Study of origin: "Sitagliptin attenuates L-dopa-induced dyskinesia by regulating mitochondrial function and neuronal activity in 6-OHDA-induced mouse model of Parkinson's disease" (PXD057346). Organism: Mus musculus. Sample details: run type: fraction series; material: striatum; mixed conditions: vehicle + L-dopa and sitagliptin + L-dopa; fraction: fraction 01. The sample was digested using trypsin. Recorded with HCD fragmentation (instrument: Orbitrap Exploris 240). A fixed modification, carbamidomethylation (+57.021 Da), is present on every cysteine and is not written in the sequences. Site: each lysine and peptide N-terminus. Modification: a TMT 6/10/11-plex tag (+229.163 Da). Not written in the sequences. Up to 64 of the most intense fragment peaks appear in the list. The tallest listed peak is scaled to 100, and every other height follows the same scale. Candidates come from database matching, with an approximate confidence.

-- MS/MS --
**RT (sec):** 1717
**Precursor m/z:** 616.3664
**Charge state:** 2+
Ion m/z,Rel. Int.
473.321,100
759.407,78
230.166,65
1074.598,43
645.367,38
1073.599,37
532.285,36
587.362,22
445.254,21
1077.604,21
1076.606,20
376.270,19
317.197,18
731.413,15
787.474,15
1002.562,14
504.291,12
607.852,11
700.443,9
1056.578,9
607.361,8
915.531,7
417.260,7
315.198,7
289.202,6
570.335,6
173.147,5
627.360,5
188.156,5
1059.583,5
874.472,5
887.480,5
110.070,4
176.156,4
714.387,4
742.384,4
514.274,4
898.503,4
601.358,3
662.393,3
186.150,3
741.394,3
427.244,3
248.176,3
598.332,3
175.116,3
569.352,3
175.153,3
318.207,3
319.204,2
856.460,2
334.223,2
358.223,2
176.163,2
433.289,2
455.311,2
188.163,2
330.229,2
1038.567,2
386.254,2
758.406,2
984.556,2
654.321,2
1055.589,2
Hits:
1. SQSLNPK	99%
Elemental formula: C48[13C]8H96N12[15N]2O16 | Calculated monoisotopic mass: 1230.7338 Da | Precursor mass error: -12.6 ppm | Cleavages seen: 6 of 6 | Protein match: 4632419I22Rik protein (Brip1os, Q6NXM5) | Precursor neutral mass: 1230.718 Da
Marked peaks: whole tag at 230.17, a1 at 289.20, b1 at 317.20, y1 at 376.27, a2 at 417.26, b2-H2O at 427.24, b2 at 445.25, y2-H2O at 455.31, y2 at 473.32, a3 at 504.29, b3-H2O at 514.27, b3 at 532.29, y3-H2O at 569.35, y3-NH3 at 570.34, y3 at 587.36, prec-H2O 2+ at 607.36, prec-NH3 2+ at 607.85, b4-H2O at 627.36, b4 at 645.37, y4 at 700.44, a5 at 731.41, b5-H2O at 741.39, b5-NH3 at 742.38, b5 at 759.41, y5 at 787.47, b6 at 856.46, y6-NH3 at 898.50, y6 at 915.53